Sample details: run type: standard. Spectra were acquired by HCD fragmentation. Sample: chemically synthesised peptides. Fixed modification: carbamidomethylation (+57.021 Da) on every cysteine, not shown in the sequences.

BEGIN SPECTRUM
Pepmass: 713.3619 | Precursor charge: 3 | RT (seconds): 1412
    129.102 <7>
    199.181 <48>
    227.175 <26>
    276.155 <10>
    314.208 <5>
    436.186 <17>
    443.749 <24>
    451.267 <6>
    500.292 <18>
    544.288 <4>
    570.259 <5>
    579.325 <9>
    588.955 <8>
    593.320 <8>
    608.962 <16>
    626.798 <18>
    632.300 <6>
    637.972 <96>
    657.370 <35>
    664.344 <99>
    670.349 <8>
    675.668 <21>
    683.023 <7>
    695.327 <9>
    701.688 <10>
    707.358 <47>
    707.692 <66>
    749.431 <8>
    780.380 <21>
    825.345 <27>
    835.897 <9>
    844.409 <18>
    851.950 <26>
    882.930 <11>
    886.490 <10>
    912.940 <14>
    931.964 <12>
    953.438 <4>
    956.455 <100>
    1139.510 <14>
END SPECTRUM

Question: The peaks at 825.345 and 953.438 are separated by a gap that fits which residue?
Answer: Observed 128.093, residue mass 128.095, matched to lysine (K).

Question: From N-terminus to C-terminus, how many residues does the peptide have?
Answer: Residue count: 18.

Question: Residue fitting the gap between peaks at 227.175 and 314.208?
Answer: The residue matching the gap of 87.033 is serine (S), residue mass 87.032.

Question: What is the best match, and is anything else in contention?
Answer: LISHQGIHIGEKPYECKE
Conf.: almost certain, 99%

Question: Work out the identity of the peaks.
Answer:
- a2, 199.18
- b2, 227.18
- y2, 276.16
- b3, 314.21
- y3, 436.19
- b8^2, 443.75
- b4, 451.27
- b9^2, 500.29
- y9^2, 570.26
- b5, 579.33
- b11^2, 593.32
- y15^3, 608.96
- y10^2, 626.80
- y16^3, 637.97
- b12^2, 657.37
- y17^3, 675.67
- y11^2, 695.33
- parent-18^3, 707.36
- parent-17^3, 707.69
- b7, 749.43
- y13^2, 780.38
- y6, 825.35
- y14-17^2, 835.90
- y14^2, 844.41
- b15^2, 851.95
- b8, 886.49
- y15^2, 912.94
- b16^2, 931.96
- y7, 953.44
- y16^2, 956.46
- y9, 1139.51